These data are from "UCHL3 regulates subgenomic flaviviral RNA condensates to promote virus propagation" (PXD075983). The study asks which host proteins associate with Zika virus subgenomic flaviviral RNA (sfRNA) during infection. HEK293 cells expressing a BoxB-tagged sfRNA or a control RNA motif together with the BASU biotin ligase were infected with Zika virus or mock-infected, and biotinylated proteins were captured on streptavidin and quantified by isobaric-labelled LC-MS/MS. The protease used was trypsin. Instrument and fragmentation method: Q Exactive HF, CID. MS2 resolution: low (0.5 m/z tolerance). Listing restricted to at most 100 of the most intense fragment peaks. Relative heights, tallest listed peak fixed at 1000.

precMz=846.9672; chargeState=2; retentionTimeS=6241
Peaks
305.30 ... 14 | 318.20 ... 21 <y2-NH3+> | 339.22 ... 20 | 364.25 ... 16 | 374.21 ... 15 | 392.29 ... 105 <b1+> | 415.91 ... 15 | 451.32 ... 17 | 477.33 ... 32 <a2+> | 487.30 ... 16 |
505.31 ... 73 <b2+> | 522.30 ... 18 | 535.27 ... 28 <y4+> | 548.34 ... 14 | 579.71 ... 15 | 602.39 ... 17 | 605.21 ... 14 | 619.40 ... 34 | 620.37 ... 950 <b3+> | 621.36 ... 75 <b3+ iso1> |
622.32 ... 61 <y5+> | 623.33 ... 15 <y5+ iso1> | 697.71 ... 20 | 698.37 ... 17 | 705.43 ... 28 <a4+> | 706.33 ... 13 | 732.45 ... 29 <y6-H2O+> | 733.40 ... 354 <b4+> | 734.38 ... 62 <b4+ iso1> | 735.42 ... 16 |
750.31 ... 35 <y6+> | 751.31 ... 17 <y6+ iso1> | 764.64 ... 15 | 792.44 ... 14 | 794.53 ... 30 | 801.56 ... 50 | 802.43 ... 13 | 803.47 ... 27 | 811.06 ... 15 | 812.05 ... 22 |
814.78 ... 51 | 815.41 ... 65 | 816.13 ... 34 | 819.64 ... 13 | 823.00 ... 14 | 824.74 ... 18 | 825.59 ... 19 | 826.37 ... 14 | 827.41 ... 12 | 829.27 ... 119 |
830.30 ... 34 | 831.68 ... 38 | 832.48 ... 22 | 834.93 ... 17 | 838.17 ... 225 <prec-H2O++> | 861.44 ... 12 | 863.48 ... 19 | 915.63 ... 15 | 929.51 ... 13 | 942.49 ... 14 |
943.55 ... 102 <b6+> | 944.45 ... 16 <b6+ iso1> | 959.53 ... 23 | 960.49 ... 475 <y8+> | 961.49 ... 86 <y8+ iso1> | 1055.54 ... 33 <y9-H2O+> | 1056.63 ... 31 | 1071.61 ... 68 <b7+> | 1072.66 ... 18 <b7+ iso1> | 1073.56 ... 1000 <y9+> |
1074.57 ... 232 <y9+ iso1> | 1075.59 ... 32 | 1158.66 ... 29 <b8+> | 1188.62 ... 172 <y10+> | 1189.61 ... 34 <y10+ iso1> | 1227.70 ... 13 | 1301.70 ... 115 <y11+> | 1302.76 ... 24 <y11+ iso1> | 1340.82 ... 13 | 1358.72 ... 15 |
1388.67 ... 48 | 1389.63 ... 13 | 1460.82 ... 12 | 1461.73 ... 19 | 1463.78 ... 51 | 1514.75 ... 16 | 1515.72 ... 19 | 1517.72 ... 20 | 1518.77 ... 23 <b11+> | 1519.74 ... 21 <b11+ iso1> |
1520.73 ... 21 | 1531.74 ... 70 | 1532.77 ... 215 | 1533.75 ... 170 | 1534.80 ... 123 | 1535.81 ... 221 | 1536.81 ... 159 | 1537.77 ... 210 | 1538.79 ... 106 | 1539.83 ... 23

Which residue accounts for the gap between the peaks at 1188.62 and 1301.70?
Gap: 113.08 | Match: leucine or isoleucine (L/I) | Residue mass: 113.08

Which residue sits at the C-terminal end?
Arginine, symbol R.

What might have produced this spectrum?
[TMTpro]-SIDLPIQSSLC[Carbamidomethyl]R
ID confidence: confident
Competing matches: n/a

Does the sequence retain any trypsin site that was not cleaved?
No.

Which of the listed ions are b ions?
b1, b2, b3, b4, b6, b7, b8 and b11.